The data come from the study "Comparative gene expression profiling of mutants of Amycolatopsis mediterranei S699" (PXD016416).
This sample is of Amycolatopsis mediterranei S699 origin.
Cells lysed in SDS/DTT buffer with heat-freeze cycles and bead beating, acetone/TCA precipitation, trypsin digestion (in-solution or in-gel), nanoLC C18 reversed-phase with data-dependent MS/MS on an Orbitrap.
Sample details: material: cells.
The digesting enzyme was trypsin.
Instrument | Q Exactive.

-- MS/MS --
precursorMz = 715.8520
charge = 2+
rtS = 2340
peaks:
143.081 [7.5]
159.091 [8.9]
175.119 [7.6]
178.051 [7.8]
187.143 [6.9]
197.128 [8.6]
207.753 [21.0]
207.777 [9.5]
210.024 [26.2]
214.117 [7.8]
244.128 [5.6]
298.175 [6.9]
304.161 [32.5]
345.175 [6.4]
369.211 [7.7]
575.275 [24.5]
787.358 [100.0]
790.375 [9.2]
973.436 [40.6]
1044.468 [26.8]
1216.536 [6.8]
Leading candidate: LTTAAWPDGVDER (99%)
PTMs: none | Elemental formula: C62H95N17O22 | Monoisotopic mass: 1429.6838 Da | Bond coverage: 7 of 12 | Species: Amycolatopsis mediterranei | Neutral mass: 1429.689 Da
Ions assigned: {"143.081": "internal-AA", "159.091": "immonium W", "175.119": "y1", "187.143": "a2", "197.128": "b2-H2O", "244.128": "internal-TAA", "298.175": "b3-H2O", "304.161": "y2", "345.175": "internal-TTAA", "369.211": "b4-H2O", "575.275": "y5", "787.358": "y7", "973.436": "y8", "1044.468": "y9", "1216.536": "y11"}